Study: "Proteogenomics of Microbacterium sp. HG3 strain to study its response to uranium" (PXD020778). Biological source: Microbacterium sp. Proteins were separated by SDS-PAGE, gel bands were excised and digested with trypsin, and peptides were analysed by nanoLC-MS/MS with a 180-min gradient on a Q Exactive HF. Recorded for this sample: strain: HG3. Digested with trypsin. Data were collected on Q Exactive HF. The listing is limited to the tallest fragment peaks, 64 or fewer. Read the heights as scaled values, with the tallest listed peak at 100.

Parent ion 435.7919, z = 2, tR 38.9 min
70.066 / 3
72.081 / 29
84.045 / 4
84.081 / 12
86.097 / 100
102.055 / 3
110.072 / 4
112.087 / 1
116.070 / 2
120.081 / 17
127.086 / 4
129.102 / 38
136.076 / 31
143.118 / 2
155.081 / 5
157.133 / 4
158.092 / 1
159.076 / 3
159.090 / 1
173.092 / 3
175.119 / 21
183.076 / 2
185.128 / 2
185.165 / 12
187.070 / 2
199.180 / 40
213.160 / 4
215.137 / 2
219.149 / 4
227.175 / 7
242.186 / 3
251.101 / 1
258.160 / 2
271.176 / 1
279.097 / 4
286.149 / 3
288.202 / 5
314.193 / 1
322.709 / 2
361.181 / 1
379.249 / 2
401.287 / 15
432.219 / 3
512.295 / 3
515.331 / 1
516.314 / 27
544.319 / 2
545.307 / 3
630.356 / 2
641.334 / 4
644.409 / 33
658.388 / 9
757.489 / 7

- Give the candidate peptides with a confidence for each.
  LLKDLLR
Certainty: 99%
Runners-up: none found

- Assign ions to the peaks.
  Imm-K-NH3 = 84.08, Imm-L/I = 86.10, Imm-R-NH3 = 112.09, y1-NH3 = 158.09, y1 = 175.12, a2 = 199.18, b2 = 227.18, LK internal = 242.19, y2-NH3 = 271.18, y2 = 288.20, y5-NH3++ = 314.19, y5++ = 322.71, y6++ = 379.25, y3 = 401.29, y4 = 516.31, y5 = 644.41, y6 = 757.49

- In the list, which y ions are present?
  y1, y2, y3, y4, y5 and y6.

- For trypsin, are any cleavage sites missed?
  Yes, 1; the enzyme did not cut after K3.